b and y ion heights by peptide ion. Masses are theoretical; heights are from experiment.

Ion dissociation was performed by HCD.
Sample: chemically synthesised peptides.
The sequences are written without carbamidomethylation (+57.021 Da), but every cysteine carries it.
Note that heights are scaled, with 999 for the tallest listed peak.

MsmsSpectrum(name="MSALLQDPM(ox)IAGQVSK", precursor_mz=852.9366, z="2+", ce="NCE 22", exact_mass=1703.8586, data=[
    (147.113,58,"y1"),
    (219.080,14,"b2"),
    (234.145,195,"y2"),
    (290.117,279,"b3"),
    (333.213,134,"y3"),
    (403.201,448,"b4"),
    (461.272,40,"y4"),
    (473.755,16,"y9^2"),
    (516.285,395,"b5"),
    (518.293,241,"y5"),
    (589.330,230,"y6"),
    (595.298,49,"y11^2"),
    (644.344,280,"b6"),
    (651.840,164,"y12^2"),
    (702.414,66,"y7"),
    (708.382,215,"y13^2"),
    (743.900,182,"y14^2"),
    (759.371,454,"b7"),
    (787.416,44,"y15^2"),
    (849.450,20,"y8"),
    (946.503,999,"y9"),
    (1003.459,20,"b9"),
    (1061.530,940,"y10"),
    (1116.543,114,"b10"),
    (1187.580,119,"b11"),
    (1189.588,925,"y11"),
    (1302.672,514,"y12"),
    (1372.660,49,"b13"),
    (1415.756,54,"y13"),
    (1471.728,118,"b14"),
    (1558.760,39,"b15")
])

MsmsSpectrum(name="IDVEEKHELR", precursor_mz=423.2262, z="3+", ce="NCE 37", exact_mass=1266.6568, data=[
    (175.119,439,"y1"),
    (229.118,241,"b2"),
    (277.656,227,"y4^2"),
    (288.203,646,"y2"),
    (341.703,84,"y5^2"),
    (406.225,64,"y6^2"),
    (417.246,388,"y3"),
    (470.746,78,"y7^2"),
    (520.280,86,"y8^2"),
    (554.305,999,"y4"),
    (577.794,68,"y9^2"),
    (682.399,447,"y5"),
    (811.442,356,"y6"),
    (851.426,11,"b7"),
    (940.485,411,"y7")
])

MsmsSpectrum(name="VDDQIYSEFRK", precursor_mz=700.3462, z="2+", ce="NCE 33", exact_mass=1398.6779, data=[
    (147.113,22,"y1"),
    (215.103,212,"b2"),
    (303.214,52,"y2"),
    (330.130,153,"b3"),
    (415.214,10,"y6^2"),
    (450.282,160,"y3"),
    (458.188,263,"b4"),
    (471.756,19,"y7^2"),
    (535.785,43,"y8^2"),
    (571.272,57,"b5"),
    (579.325,90,"y4"),
    (593.299,101,"y9^2"),
    (650.812,88,"y10^2"),
    (666.357,374,"y5"),
    (829.420,999,"y6"),
    (942.504,373,"y7"),
    (1070.563,73,"y8"),
    (1185.590,92,"y9"),
    (1253.580,8,"b10"),
    (1300.617,77,"y10")
])

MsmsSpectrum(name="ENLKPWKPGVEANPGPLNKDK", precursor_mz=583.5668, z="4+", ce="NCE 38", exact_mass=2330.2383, data=[
    (147.113,162,"y1"),
    (244.093,785,"b2"),
    (262.140,205,"y2"),
    (357.177,291,"b3"),
    (357.711,371,"y6^2"),
    (386.222,53,"y7^2"),
    (390.235,177,"y3"),
    (434.748,439,"y8^2"),
    (479.256,74,"y14^3"),
    (485.272,51,"b4"),
    (497.279,28,"b8^2"),
    (504.278,386,"y4"),
    (582.325,116,"b5"),
    (616.332,15,"y17^3"),
    (617.362,275,"y5"),
    (639.846,26,"b11^2"),
    (669.854,39,"y13^2"),
    (675.364,84,"b12^2"),
    (714.414,999,"y6"),
    (718.381,117,"y14^2"),
    (732.386,322,"b13^2"),
    (768.404,102,"b6"),
    (771.436,346,"y7"),
    (782.428,34,"y15^2"),
    (809.423,25,"b15^2"),
    (868.489,329,"y8"),
    (875.468,16,"y16^2"),
    (896.499,35,"b7"),
    (982.532,36,"y9"),
    (993.552,37,"b8"),
    (1053.569,29,"y10"),
    (1182.611,16,"y11"),
    (1338.701,13,"y13"),
    (1435.754,16,"y14")
])

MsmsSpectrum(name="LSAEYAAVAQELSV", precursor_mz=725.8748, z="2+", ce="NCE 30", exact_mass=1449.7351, data=[
    (118.086,203,"y1"),
    (201.123,277,"b2"),
    (205.118,999,"y2"),
    (272.160,117,"b3"),
    (318.202,83,"y3"),
    (401.203,164,"b4"),
    (447.245,132,"y4"),
    (564.266,125,"b5"),
    (635.304,141,"b6"),
    (646.341,118,"y6"),
    (706.341,371,"b7"),
    (805.409,426,"b8"),
    (876.446,209,"b9"),
    (887.483,46,"y9"),
    (1004.505,142,"b10"),
    (1133.547,230,"b11")
])

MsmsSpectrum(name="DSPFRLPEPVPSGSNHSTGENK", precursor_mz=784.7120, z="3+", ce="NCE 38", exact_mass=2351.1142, data=[
    (147.113,125,"y1"),
    (203.066,69,"b2"),
    (261.156,190,"y2"),
    (300.119,21,"b3"),
    (302.148,16,"b5^2"),
    (358.690,18,"b6^2"),
    (386.683,23,"y7^2"),
    (390.198,21,"y3"),
    (407.216,55,"b7^2"),
    (447.220,51,"y4"),
    (471.738,49,"b8^2"),
    (515.731,43,"y10^2"),
    (520.264,46,"b9^2"),
    (548.267,95,"y5"),
    (559.247,62,"y11^2"),
    (603.289,156,"b5"),
    (607.773,214,"y12^2"),
    (635.299,209,"y6"),
    (716.373,192,"b6"),
    (772.358,134,"y7"),
    (813.425,29,"b7"),
    (886.401,42,"y8"),
    (942.468,999,"b8"),
    (973.433,30,"y9"),
    (1030.455,79,"y10"),
    (1117.487,118,"y11"),
    (1138.589,193,"b10"),
    (1214.540,428,"y12")
])

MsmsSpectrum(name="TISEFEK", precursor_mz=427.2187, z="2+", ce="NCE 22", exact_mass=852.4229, data=[
    (147.113,15,"y1"),
    (215.139,208,"b2"),
    (276.155,12,"y2"),
    (302.171,5,"b3"),
    (320.153,2,"y5^2"),
    (376.695,15,"y6^2"),
    (423.224,33,"y3"),
    (552.266,18,"y4"),
    (639.298,999,"y5"),
    (752.383,33,"y6")
])

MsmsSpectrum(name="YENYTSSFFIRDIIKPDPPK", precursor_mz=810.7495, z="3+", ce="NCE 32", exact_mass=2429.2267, data=[
    (147.113,57,"y1"),
    (244.166,171,"y2"),
    (293.113,255,"b2"),
    (341.218,999,"y3"),
    (407.156,117,"b3"),
    (553.298,81,"y5"),
    (570.219,28,"b4"),
    (681.393,35,"y6"),
    (794.477,17,"y7"),
    (818.886,15,"b13^2"),
    (836.975,25,"y14^2"),
    (880.491,107,"y15^2"),
    (931.015,188,"y16^2"),
    (1012.546,70,"y17^2"),
    (1045.515,46,"b17^2"),
    (1069.568,188,"y18^2"),
    (1134.089,40,"y19^2")
])

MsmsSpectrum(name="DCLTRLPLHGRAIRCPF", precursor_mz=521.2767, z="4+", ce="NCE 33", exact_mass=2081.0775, data=[
    (166.086,283,"y1"),
    (263.139,73,"y2"),
    (276.065,169,"b2"),
    (323.652,62,"b5^2"),
    (371.863,56,"y9^3"),
    (380.195,19,"b6^2"),
    (389.149,9,"b3"),
    (423.170,7,"y3"),
    (428.721,10,"b7^2"),
    (441.908,50,"y11^3"),
    (460.250,7,"y7^2"),
    (488.761,224,"y8^2"),
    (531.637,48,"y13^3"),
    (557.290,248,"y9^2"),
    (565.319,523,"y14^3"),
    (603.014,999,"y15^3"),
    (607.323,16,"b15^3"),
    (613.832,95,"y10^2"),
    (646.298,58,"b5"),
    (656.357,107,"y16^3"),
    (660.354,35,"b11^2"),
    (662.359,273,"y11^2"),
    (718.901,30,"y12^2"),
    (759.382,27,"b6"),
    (969.519,7,"b8")
])

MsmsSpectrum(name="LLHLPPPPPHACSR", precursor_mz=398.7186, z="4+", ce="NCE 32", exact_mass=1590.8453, data=[
    (175.119,61,"y1"),
    (262.151,17,"y2"),
    (287.689,170,"b5^2"),
    (307.817,22,"y8^3"),
    (315.642,684,"y5^2"),
    (336.216,42,"b6^2"),
    (364.169,645,"y6^2"),
    (364.234,623,"b3"),
    (412.695,999,"y7^2"),
    (422.182,81,"y3"),
    (461.222,430,"y8^2"),
    (477.318,232,"b4"),
    (493.219,413,"y4"),
    (509.748,110,"y9^2"),
    (574.371,210,"b5"),
    (630.278,297,"y5"),
    (727.330,655,"y6"),
    (824.383,264,"y7"),
    (921.436,106,"y8"),
    (1018.489,26,"y9")
])

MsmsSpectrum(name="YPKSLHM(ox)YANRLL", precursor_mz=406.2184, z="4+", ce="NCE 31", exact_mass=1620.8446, data=[
    (132.102,388,"y1"),
    (261.123,120,"b2"),
    (291.814,34,"b7^3"),
    (295.171,39,"b5^2"),
    (363.700,178,"b6^2"),
    (401.287,190,"y3"),
    (437.218,541,"b7^2"),
    (459.896,267,"b11^3"),
    (486.934,59,"y12^3"),
    (515.330,999,"y4"),
    (517.266,58,"y8^2"),
    (518.750,147,"b8^2"),
    (554.268,39,"b9^2"),
    (586.367,142,"y5"),
    (681.372,51,"y11^2"),
    (726.393,62,"b6"),
    (749.430,77,"y6")
])

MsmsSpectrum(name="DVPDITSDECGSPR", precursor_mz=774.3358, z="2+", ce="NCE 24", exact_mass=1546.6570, data=[
    (175.119,2,"y1"),
    (215.103,20,"b2"),
    (272.172,22,"y2"),
    (312.155,3,"b3"),
    (359.204,6,"y3"),
    (416.225,10,"y4"),
    (504.706,1,"y9^2"),
    (540.266,20,"b5"),
    (561.248,5,"y10^2"),
    (576.256,12,"y5"),
    (641.314,10,"b6"),
    (667.288,999,"y12^2"),
    (705.298,15,"y6"),
    (716.822,4,"y13^2"),
    (728.346,1,"b7"),
    (820.325,21,"y7"),
    (843.373,1,"b8"),
    (907.357,56,"y8"),
    (972.416,2,"b9"),
    (1008.405,106,"y9"),
    (1121.489,23,"y10"),
    (1132.446,1,"b10"),
    (1236.516,17,"y11"),
    (1276.500,2,"b12"),
    (1333.569,35,"y12")
])

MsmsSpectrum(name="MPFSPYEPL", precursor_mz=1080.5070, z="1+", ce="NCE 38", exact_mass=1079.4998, data=[
    (132.102,484,"y1"),
    (229.101,217,"b2"),
    (229.155,999,"y2"),
    (376.169,926,"b3"),
    (463.201,575,"b4")
])

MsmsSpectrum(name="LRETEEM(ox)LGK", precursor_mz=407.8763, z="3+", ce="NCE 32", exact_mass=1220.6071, data=[
    (147.113,305,"y1"),
    (200.121,20,"b3^2"),
    (204.134,999,"y2"),
    (232.631,36,"y4^2"),
    (270.192,300,"b2"),
    (297.152,30,"y5^2"),
    (315.166,36,"b5^2"),
    (317.218,582,"y3"),
    (361.673,35,"y6^2"),
    (379.688,26,"b6^2"),
    (399.235,247,"b3"),
    (412.197,48,"y7^2"),
    (464.254,347,"y4"),
    (500.283,521,"b4"),
    (554.769,41,"y9^2"),
    (593.296,259,"y5"),
    (629.325,502,"b5"),
    (722.339,75,"y6"),
    (758.368,294,"b6"),
    (823.387,15,"y7"),
    (905.403,44,"b7")
])